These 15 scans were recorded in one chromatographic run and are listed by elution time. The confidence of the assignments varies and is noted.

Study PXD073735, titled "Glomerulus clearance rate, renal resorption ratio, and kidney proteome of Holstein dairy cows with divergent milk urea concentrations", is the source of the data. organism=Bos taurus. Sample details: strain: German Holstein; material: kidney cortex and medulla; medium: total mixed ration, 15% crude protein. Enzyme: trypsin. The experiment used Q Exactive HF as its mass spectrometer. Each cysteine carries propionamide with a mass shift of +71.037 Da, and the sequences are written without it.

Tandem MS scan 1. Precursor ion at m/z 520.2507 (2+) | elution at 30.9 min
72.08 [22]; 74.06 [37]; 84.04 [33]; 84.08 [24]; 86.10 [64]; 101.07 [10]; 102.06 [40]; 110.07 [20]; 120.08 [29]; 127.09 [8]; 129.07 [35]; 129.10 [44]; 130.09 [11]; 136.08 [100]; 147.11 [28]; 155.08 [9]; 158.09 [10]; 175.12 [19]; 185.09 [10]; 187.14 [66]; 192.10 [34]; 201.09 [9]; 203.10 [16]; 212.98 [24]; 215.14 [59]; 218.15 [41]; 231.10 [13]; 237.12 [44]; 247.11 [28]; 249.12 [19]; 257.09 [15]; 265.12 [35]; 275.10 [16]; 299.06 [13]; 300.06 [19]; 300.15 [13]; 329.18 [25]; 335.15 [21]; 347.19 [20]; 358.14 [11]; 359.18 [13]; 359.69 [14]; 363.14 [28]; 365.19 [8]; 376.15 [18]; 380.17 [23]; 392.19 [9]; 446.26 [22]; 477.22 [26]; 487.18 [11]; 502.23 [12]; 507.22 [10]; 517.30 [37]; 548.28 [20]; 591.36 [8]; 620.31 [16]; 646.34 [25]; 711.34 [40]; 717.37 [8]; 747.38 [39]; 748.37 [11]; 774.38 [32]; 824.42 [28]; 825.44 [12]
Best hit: YTGPLDCAK as its M+1 isotope (99%)
Modifications: only the fixed ones; Explained intensity: 36%; Observed mass: 1038.487 Da (M+1 peak); Residues the ladder does not order: Y1-T2
Assigned peaks: 136.08 imm(Y), 86.10 imm(L/I), 237.12 a2, 129.10 y1-18, 218.15 y2, 74.06 imm(T), 265.12 b2, 774.38 y7, 247.11 b2-18, 147.11 y1, 84.08 imm(K-17), 620.31 y5, 359.69 y6^2 isotope, 359.18 y6^2, 130.09 y1-17, 507.22 y4, 392.19 y3, 717.37 y6

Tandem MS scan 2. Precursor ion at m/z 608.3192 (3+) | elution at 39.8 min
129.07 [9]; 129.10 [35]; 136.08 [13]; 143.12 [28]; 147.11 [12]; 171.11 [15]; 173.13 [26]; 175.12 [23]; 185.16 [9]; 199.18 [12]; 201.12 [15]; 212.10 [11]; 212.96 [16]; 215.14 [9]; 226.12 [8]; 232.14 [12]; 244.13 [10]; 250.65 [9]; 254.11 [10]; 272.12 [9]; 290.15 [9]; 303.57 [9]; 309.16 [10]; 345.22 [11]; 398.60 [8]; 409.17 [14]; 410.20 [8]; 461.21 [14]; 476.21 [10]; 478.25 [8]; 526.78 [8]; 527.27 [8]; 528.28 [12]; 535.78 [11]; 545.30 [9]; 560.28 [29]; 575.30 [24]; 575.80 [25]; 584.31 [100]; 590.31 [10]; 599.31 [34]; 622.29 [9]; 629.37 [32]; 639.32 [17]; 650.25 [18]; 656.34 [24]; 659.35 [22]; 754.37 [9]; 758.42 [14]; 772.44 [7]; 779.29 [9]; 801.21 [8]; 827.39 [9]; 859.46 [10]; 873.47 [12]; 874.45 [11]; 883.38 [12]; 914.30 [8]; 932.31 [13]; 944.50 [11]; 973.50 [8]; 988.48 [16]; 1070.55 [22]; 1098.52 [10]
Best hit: DKGNIQPPNTEGNIGIR (99%)
Modifications: none; Error: +1.3 ppm; Explained intensity: 40%; Observed mass: 1821.936 Da; Residues the ladder does not order: D1-K2, G3-I5, G12-I14, G15-I16
Assigned peaks: 584.31 y11^2, 629.37 y6, 575.80 y11-17^2, 656.34 b6, 575.30 y11-18^2, 175.12 y1, 1070.55 y10, 639.32 b6-17, 758.42 y7, 528.28 b5, 345.22 y3, 535.78 y10^2, 859.46 y8, 244.13 b2, 309.16 int PPN, 527.27 y10-17^2, 226.12 b2-18, 526.78 y10-18^2, 478.25 y9-18^2, 973.50 y9, 410.20 int PPNT

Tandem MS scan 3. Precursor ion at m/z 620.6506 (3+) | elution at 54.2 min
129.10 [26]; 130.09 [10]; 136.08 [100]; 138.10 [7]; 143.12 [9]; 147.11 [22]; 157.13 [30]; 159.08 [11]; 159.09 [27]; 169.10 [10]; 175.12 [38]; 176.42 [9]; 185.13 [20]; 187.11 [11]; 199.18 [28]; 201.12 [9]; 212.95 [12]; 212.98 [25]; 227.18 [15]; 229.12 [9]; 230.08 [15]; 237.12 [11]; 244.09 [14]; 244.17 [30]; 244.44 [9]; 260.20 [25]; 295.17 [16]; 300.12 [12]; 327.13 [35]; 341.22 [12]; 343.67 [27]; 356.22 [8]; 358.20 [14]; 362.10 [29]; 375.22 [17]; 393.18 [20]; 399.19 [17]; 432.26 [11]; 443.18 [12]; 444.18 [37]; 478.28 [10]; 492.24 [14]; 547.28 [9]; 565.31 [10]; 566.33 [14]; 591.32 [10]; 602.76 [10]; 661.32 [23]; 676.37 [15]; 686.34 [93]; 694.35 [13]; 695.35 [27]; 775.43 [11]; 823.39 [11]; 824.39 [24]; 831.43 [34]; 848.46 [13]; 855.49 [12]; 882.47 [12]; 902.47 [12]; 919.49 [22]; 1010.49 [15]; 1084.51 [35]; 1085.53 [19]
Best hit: AITYQVVPSDVPSEEPK as its M+1 isotope (90%)
Modifications: none; Explained intensity: 39%; Observed mass: 1858.930 Da (M+1 peak); Residues the ladder does not order: A1-I2, T3-V6, P8-V11, P12-E14
Assigned peaks: 136.08 imm(Y), 686.34 y6, 1084.51 y10, 157.13 a2, 244.17 y2, 343.67 y6^2, 129.10 y1-18, 147.11 y1, 393.18 int TYQ, 185.13 b2, 399.19 int VPSD, 676.37 b6, 300.12 int PSD, 443.18 int PSEE, 187.11 y3^2, 775.43 b7, 130.09 y1-17
Apparently also in the isolation window: ILEMAQANSAGINDAVSR (3+), giving 175.12 y1, 227.18 b2, 356.22 b3, 432.26 y4, 547.28 y5, 661.32 y6, 831.43 y8, 902.47 y9

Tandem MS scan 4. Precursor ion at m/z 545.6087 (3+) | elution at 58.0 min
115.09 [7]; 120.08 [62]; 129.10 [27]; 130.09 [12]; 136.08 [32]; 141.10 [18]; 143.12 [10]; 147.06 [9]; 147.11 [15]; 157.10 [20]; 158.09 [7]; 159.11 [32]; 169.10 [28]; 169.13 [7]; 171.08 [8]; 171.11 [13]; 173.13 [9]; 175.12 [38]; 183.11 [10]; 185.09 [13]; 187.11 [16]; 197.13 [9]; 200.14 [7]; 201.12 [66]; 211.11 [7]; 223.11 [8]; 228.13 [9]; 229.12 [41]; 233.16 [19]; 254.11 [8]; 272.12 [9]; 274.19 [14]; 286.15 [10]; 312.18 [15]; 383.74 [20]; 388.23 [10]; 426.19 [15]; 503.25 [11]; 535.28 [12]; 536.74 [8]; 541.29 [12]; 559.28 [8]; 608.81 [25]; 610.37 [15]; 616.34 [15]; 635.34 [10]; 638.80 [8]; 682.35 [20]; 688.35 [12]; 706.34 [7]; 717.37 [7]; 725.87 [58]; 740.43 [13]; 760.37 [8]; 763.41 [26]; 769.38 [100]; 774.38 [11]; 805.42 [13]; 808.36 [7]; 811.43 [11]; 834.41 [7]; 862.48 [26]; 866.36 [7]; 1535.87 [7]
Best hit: PSSFFGMDRPPQLR (99%)
Modifications: none; Error: +0.5 ppm; Explained intensity: 36%; Observed mass: 1633.804 Da; Residues the ladder does not order: G6-D8, P10-L13
Assigned peaks: 769.38 y13^2, 120.08 imm(F), 725.87 y12^2, 175.12 y1, 608.81 y10^2, 157.10 a2, 383.74 y6^2, 682.35 y11^2, 610.37 y5, 185.09 b2, 535.28 y9^2, 272.12 b3, 254.11 b3-18, 158.09 y1-17

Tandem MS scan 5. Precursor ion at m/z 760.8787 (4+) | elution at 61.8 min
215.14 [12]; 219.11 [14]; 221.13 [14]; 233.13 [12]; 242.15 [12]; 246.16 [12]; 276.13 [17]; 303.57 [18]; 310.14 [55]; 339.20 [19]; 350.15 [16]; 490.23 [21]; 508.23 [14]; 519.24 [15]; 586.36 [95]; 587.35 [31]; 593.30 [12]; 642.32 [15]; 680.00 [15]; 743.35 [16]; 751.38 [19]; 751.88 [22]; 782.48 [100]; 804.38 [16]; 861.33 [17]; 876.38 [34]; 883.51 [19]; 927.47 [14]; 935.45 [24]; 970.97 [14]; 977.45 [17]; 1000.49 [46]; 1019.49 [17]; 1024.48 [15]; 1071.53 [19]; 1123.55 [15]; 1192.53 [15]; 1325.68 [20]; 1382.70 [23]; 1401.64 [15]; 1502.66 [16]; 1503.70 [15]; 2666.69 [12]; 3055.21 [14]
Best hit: SNCDQLEKPSVETPPDPTFTPVPIQTK as its M+1 isotope (60%)
Observed mass: 3039.486 Da (M+1 peak)
Assigned peaks: 782.48 y7, 586.36 y5, 310.14 int PPD, 1325.68 y12-18, 883.51 y8, 339.20 int PIQ, 861.33 b7, 1502.66 b13, 1401.64 b12, 508.23 int PPDPT

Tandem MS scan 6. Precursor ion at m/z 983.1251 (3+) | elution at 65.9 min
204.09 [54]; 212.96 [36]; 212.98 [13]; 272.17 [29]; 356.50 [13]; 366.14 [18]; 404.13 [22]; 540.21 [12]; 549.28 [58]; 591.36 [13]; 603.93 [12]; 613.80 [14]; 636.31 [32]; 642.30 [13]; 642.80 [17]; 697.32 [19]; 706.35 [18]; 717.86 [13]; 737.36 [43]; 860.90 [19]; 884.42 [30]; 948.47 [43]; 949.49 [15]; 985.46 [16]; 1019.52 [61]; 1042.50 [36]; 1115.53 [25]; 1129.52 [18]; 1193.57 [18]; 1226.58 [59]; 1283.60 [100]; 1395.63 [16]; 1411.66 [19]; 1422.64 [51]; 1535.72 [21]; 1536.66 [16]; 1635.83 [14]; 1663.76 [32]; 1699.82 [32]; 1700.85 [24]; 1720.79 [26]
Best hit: LRFDSSLEACGGDLQGPSGTFTSPNYR as its M+1 isotope (99%)
Modifications: only the fixed ones; Explained intensity: 69%; Observed mass: 2946.353 Da (M+1 peak); Residues the ladder does not order: L1-S6, L7-E8, G11-D13, P24-R27
Assigned peaks: 1283.60 y12, 1019.52 b9, 1226.58 y11, 549.28 y4, 1422.64 b13, 948.47 b8, 737.36 y6, 1042.50 y9, 636.31 y5, 1663.76 b15, 884.42 y7, 1720.79 b16, 404.13 int CGGD, 1535.72 b14, 1411.66 y13, 697.32 y13-18^2, 860.90 b16^2, 706.35 b6, 1193.57 b10, 1129.52 y10, 642.80 y12^2 isotope, 985.46 y8, 613.80 y11^2, 642.30 y12^2

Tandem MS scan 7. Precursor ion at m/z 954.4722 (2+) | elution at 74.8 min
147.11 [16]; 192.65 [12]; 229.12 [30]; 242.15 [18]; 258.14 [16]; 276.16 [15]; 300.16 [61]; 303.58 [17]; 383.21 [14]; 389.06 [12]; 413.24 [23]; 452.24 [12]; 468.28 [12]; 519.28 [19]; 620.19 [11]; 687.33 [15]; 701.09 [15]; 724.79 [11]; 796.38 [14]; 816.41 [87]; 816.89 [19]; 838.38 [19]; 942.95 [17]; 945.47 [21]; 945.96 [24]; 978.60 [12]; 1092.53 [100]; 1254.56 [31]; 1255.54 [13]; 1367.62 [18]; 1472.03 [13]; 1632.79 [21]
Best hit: DLAIQLGMLDPAEKDEK, carrying a sodium ion in place of a proton (+21.982 Da) at an undetermined site (90%)
Observed mass: 1906.930 Da
Assigned peaks: 1092.53 b10, 816.41 y7, 300.16 b3, 1254.56 y11, 229.12 b2, 945.96 parent-17^2, 413.24 b4, 945.47 parent-18^2, 1632.79 b15, 519.28 y4, 816.89 b15^2, 1367.62 y12, 242.15 int IQ, 258.14 y2-18, 147.11 y1, 276.16 y2, 796.38 y14-17^2

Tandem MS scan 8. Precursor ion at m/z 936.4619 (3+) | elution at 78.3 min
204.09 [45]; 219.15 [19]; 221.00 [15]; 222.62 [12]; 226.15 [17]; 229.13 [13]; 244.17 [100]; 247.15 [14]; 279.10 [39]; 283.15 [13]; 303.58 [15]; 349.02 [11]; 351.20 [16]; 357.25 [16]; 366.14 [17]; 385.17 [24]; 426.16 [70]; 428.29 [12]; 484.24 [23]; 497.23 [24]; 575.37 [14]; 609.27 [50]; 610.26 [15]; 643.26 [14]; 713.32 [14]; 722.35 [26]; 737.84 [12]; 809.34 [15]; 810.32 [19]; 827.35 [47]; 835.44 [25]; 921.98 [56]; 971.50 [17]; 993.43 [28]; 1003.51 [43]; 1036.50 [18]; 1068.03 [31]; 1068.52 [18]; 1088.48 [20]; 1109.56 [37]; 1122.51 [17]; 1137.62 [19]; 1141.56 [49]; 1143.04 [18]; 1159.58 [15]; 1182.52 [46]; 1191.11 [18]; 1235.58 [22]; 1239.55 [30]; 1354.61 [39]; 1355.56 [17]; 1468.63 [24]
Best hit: YDFVFEYPRPVM[Oxidation]PNTVLIGGSSCK as its M+1 isotope (85%)
Modifications: oxidation on M12; Explained intensity: 33%; Observed mass: 2806.364 Da (M+1 peak); Residues the ladder does not order: Y1-D2, P8-V16, G19-K24
Assigned peaks: 426.16 b3, 921.98 y17^2, 609.27 y6, 1141.56 y20^2, 1003.51 y18^2, 279.10 b2, 1109.56 y20-64^2, 1068.03 y19^2, 722.35 y7, 835.44 y8, 1191.11 y21^2

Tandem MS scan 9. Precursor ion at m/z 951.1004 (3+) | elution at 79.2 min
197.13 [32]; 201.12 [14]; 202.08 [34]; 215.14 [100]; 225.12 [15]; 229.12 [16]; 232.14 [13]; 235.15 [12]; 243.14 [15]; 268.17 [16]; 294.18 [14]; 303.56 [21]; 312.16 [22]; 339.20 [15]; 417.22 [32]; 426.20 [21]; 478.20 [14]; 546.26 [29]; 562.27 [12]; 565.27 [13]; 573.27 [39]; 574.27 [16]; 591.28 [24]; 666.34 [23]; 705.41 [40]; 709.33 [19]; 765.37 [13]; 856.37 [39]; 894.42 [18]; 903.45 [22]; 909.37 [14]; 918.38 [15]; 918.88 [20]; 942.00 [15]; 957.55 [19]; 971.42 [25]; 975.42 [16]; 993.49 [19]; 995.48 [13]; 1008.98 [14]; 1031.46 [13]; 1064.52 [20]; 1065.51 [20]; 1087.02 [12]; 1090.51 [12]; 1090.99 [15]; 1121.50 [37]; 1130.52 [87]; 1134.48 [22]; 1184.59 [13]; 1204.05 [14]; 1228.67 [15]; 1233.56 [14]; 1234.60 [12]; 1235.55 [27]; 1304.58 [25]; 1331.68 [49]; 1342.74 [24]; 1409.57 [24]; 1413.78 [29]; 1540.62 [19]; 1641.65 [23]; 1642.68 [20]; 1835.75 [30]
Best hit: EISNFPTLIGHTMCTYDFYEGQGR as its M+1 isotope (99%)
Modifications: only the fixed ones; Explained intensity: 54%; Observed mass: 2850.279 Da (M+1 peak); Residues the ladder does not order: E1-I2, S3-N4, P6-T7, G10-H11, D17-F18, G21-Q22, G23-R24
Assigned peaks: 215.14 a2, 1130.52 y19^2, 573.27 b5-18, 1121.50 y19-18^2, 202.08 int SN, 417.22 y4, 1835.75 y15, 546.26 y5, 1235.55 y10, 971.42 y8, 1304.58 y22^2, 591.28 b5, 1409.57 y11, 1641.65 y13, 312.16 b3-18, 1134.48 y9, 426.20 b4-18, 918.88 y15^2 isotope, 1540.62 y12, 709.33 y6, 918.38 y15^2, 225.12 b2-18, 243.14 b2, 909.37 y15-18^2, 478.20 int YEGQ, 1204.05 y20^2, 201.12 int IS, 1031.46 y17^2, 232.14 y2

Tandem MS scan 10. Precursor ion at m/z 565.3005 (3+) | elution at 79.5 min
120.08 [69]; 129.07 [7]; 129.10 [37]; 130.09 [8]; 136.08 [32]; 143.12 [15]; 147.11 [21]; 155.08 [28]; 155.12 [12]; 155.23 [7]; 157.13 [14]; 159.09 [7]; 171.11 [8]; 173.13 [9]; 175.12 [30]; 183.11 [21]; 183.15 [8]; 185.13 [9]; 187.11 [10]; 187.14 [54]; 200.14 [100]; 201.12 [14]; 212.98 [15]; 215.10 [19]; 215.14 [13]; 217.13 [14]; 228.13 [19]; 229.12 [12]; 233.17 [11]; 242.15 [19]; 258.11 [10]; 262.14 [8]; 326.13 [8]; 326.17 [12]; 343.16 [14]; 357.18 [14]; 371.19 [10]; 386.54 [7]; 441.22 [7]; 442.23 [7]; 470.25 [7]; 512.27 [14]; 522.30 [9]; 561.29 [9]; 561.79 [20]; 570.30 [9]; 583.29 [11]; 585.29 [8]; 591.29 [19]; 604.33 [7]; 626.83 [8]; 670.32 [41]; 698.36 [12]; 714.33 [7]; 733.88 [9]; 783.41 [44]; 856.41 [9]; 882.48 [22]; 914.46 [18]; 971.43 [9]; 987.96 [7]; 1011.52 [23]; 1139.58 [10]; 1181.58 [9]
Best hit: none found
Observed mass: 1692.880 Da

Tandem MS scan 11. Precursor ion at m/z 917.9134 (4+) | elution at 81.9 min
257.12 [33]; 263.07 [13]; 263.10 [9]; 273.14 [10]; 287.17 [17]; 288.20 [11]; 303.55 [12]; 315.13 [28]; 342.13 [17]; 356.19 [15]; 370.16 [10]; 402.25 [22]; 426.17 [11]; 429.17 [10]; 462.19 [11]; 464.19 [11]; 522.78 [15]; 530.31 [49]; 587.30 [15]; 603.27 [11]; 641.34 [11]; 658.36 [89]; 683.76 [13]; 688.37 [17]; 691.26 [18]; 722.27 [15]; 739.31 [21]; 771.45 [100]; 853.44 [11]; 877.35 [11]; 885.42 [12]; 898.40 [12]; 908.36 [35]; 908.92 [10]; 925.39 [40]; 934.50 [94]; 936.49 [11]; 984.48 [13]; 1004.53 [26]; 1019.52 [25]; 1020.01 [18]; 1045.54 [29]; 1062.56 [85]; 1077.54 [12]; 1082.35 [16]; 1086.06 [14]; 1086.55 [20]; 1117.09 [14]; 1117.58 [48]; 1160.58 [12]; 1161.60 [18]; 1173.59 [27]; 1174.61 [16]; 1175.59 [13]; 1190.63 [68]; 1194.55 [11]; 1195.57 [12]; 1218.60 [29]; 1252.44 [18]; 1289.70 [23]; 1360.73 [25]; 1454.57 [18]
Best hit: AQDFYNWPDESFDEM[Oxidation]DSTLAVQQYIQQNIR as its M+1 isotope (85%)
Modifications: oxidation on M15; Explained intensity: 63%; Observed mass: 3667.624 Da (M+1 peak); Residues the ladder does not order: A1-D3, Y5-N6, P8-L19, I29-R30
Assigned peaks: 771.45 y6, 934.50 y7, 658.36 y5, 1062.56 y8, 1190.63 y9, 530.31 y4, 925.39 b7, 908.36 b7-17, 257.12 int QQ, 1045.54 y8-17, 315.13 b3, 1173.59 y9-17, 1360.73 y11, 1289.70 y10, 402.25 y3, 739.31 b6, 691.26 int PDESFD, 342.13 int PDE, 587.30 y9-17^2, 722.27 b6-17, 356.19 int VQQ, 263.07 int M[Oxidation]D, 641.34 y5-17, 426.17 int DFY, 462.19 b4, 288.20 y2, 263.10 int DF

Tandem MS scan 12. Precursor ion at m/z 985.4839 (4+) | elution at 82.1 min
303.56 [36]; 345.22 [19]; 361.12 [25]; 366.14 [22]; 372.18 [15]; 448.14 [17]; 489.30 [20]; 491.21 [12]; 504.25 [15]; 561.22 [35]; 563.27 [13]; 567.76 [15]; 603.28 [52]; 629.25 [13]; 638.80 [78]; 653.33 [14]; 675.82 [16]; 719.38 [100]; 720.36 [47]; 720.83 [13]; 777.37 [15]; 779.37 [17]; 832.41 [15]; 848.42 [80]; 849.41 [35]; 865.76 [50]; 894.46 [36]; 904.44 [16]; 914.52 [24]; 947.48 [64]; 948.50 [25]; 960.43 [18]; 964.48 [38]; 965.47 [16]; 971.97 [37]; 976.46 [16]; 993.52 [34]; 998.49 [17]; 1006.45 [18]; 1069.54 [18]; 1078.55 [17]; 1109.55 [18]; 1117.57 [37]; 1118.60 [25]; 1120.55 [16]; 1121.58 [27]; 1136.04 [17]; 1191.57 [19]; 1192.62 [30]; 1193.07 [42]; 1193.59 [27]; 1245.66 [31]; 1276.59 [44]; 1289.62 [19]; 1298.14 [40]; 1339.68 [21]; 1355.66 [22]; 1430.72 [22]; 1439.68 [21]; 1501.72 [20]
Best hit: ALCGFTEAAAQAAYLVGVSDPNSQAGQQGLVEPTQFAR as its M+2 isotope (85%)
Modifications: only the fixed ones; Explained intensity: 27%; Observed mass: 3937.906 Da (M+2 peak); Residues the ladder does not order: A1-F5, T6-A10, Q11-A13, L15-D20, P21-A25, G26-Q27, Q28-L30, P33-R38
Assigned peaks: 719.38 y6, 848.42 y7, 947.48 y8, 1276.59 b13, 964.48 y18^2, 1245.66 y11, 1430.72 y13, 1439.68 b14, 1006.45 b10, 504.25 y4-17, 563.27 b5

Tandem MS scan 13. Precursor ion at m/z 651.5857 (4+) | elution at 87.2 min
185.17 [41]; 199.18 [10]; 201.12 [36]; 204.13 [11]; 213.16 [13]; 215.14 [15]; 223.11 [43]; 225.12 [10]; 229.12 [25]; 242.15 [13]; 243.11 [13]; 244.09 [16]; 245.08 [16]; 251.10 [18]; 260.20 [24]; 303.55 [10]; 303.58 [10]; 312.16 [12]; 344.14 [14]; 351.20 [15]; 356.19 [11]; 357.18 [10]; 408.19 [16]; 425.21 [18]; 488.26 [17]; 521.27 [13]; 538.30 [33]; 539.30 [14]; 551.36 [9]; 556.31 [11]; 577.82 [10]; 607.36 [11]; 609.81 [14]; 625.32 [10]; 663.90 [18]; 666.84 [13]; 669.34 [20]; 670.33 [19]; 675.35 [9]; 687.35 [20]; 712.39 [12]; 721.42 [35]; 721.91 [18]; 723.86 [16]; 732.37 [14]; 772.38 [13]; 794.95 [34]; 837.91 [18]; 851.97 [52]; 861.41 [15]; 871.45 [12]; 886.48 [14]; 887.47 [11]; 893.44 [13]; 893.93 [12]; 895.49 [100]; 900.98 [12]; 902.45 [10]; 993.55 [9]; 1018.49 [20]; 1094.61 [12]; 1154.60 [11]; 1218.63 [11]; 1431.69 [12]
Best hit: QNLSIMIQDLDITVM[Oxidation]VFHHFGK as its M+1 isotope (98%)
Modifications: oxidation on M15; Explained intensity: 30%; Observed mass: 2602.314 Da (M+1 peak); Residues the ladder does not order: Q1-N2, S4-I5, I7-Q8, D9-L10, D11-I12, T13-V14, G21-K22
Assigned peaks: 538.30 b5-18, 687.35 b6, 1018.49 y8, 669.34 b6-18, 670.33 b6-17, 837.91 y14^2, 425.21 b4-18, 488.26 y4, 723.86 y12^2, 351.20 y3, 609.81 y10^2, 344.14 int DLD, 772.38 y6, 893.44 y15-17^2, 243.11 b2, 871.45 y7, 1154.60 y10-64, 356.19 b3, 556.31 b5, 204.13 y2, 1218.63 y10, 625.32 y5, 357.18 int IQD

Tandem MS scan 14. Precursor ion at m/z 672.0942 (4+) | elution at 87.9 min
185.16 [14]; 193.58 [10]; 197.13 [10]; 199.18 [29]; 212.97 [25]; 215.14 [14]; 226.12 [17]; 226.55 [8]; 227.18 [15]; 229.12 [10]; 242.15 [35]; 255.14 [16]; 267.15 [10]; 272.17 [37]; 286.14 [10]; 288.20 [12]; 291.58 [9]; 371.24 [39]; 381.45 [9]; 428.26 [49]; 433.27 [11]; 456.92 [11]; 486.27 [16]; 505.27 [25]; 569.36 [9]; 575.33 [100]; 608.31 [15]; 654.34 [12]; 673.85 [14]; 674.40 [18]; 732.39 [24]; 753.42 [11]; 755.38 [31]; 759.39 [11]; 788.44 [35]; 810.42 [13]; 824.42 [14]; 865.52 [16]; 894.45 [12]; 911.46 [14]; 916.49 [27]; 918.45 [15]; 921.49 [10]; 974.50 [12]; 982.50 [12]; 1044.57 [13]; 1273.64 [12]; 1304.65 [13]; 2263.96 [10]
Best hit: GIAVDPTVGYLFFSDWQNVFGVPR as its M+1 isotope (99%)
Modifications: none; Explained intensity: 45%; Observed mass: 2684.348 Da (M+1 peak); Residues the ladder does not order: G1-A3, V4-T7, Y10-F13, S14-W16, P23-R24
Assigned peaks: 575.33 y5, 428.26 y4, 371.24 y3, 272.17 y2, 242.15 b3, 788.44 y7, 916.49 y8, 674.40 y6, 255.14 y2-17, 1304.65 y11, 810.42 b9, 654.34 b7, 753.42 b8, 197.13 int VP

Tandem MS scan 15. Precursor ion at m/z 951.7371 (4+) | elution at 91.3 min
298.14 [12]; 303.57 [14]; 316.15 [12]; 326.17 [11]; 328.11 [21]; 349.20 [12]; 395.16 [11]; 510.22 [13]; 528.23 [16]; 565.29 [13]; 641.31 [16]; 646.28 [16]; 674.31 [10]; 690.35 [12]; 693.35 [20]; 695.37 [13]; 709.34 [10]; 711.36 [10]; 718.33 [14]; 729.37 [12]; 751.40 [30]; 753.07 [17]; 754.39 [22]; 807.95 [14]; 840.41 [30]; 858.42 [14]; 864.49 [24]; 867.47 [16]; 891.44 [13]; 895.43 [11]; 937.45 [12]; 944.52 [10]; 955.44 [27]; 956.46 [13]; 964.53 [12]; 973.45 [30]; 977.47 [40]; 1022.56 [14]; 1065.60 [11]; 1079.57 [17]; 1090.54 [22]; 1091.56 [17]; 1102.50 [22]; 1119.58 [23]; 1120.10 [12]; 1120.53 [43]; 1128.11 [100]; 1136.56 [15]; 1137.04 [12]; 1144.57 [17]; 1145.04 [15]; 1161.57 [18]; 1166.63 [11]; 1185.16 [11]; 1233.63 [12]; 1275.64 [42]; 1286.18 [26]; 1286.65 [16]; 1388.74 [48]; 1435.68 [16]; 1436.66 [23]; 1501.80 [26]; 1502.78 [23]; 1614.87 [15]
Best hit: EATEGKIEDFLSDLPDDTVLLLLNAIHFQGFWR as its M+1 isotope (99%)
Modifications: none; Explained intensity: 62%; Observed mass: 3802.919 Da (M+1 peak); Residues the ladder does not order: E1-I7, L11-D13, D16-V19, N24-A25, G30-R33
Assigned peaks: 1128.11 y19^2, 1388.74 y11, 1120.53 b10, 1275.64 y10, 977.47 y7, 973.45 b9, 751.40 y12^2, 840.41 y6, 955.44 b9-18, 1501.80 y12, 864.49 y14^2, 1119.58 y19-17^2, 1090.54 y8, 1102.50 b10-18, 328.11 int PDD, 693.35 y5, 1144.57 y9-17, 1079.57 y18^2, 528.23 int PDDTV, 1435.68 b13, 1614.87 y13, 807.95 y13^2, 718.33 b13^2, 858.42 b8, 565.29 y4, 1233.63 y21-17^2, 298.14 int LSD-18, 316.15 int LSD, 729.37 b7, 326.17 int DLP, 711.36 b7-18, 709.34 b13-18^2